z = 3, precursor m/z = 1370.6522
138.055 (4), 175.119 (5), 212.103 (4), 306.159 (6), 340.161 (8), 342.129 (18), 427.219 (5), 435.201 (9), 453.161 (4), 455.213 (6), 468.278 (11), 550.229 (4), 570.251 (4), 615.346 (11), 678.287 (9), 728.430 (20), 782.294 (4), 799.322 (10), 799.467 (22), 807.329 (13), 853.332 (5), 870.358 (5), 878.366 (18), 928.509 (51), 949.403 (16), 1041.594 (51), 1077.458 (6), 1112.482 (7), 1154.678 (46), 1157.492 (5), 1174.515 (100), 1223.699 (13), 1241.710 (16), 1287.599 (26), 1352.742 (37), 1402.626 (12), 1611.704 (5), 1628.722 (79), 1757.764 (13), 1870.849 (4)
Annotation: 175.119 y(1) +R; 306.159 y(2) +M; 435.201 y(3) +E; 550.229 y(4) +D; 678.287 y(5) +Q; 807.329 y(6) +E; 878.366 y(7) +A; 949.403 y(8) +A; 1077.458 y(9) +Q; 1174.515 y(10) +P; 1287.599 y(11) +L; 1402.626 y(12) +D; 1628.722 y(14) +PE; 1757.764 y(15) +E; 1870.849 y(16) +L; 468.278 b(1) +[TMTpro]-Y; 615.346 b(2) +F; 728.430 b(3) +L; 799.467 b(4) +A; 928.509 b(5) +E; 1041.594 b(6) +L; 1154.678 b(7) +L; 1241.710 b(8) +S; 1157.492 y(10)-17; 1611.704 y(14)-17; 1223.699 b(8)-18; 1352.742 b(9)-18; 212.103 PN internal; 340.161 PNQ internal; 342.129 PED internal; 427.219 LSEP internal; 455.213 PEDL internal; 570.251 PNQTE internal
Suggested sequence: [TMTpro]-YFLAELLSEPNQTENDALEPEDLPQAAEQDEMR
Certainty: very strong, 99%
Modified residues: a TMTpro tag on the N-terminus; Elemental formula: C171[13C]7H274N42[15N]2O65S; Calculated monoisotopic mass: 4108.9384 Da; Share of listed intensity explained: 94%; Bonds covered: 23 of 32; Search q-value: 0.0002; From protein: Somatostatin (Sst, P60042); Protein positions: 51-83; Organism: Rattus norvegicus; Order taken from the database: E9-A17, P20-E21

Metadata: The specimen is from Rattus norvegicus. Conditions of this sample: material: hippocampus; time: aged (70 weeks old at start); tmt mix: ethanol gavage and water gavage rats; fraction: 21. The peptides come from proteins digested with trypsin. Instrument = Q Exactive HF.